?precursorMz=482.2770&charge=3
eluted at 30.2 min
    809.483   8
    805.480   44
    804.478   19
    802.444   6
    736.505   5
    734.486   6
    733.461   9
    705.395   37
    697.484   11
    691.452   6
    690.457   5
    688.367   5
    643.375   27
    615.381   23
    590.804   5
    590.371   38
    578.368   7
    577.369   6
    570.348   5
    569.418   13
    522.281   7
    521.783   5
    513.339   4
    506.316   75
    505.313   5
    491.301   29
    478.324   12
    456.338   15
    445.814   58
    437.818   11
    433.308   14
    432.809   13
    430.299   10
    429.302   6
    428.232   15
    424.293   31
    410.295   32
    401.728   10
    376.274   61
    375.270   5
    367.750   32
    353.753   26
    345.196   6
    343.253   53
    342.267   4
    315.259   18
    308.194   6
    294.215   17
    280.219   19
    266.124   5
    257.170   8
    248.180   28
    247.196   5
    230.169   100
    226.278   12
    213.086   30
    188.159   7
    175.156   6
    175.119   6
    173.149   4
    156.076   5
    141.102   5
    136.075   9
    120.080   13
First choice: (+229.16)-IYHPN(+0.98)VDK(+229.16) (0.99)
Mods: a TMT 6/10/11-plex tag on the N-terminus, deamidation on N5 and a TMT 6/10/11-plex tag on K8 | Chemical formula: C61[13C]8H107N13[15N]2O18 | Explained intensity: 46% | Backbone bonds with an ion: 7 of 7 | Neutral mass: 1443.809 Da
Identified fragments: {"376.274": "y1", "491.301": "y2", "590.371": "y3", "705.395": "y4", "802.444": "y5", "401.728": "y5++", "343.253": "b1", "506.316": "b2", "643.375": "b3", "428.232": "b5++", "688.367": "y4-NH3", "315.259": "a1", "478.324": "a2", "615.381": "a3", "136.075": "Imm-Y", "230.169": "intact tag"}

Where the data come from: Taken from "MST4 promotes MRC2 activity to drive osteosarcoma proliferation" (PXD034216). The specimen is from Homo sapiens. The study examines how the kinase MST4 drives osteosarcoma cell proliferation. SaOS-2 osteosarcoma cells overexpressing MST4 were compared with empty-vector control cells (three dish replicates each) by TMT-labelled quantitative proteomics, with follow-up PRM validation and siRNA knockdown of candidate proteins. The sample: strain: SaOS-2; material: osteosarcoma cells; tmt mix: MST4 overexpression and empty vector control, three replicates each. Cleaved with trypsin. Mass spectrometer Orbitrap Fusion, fragmentation HCD.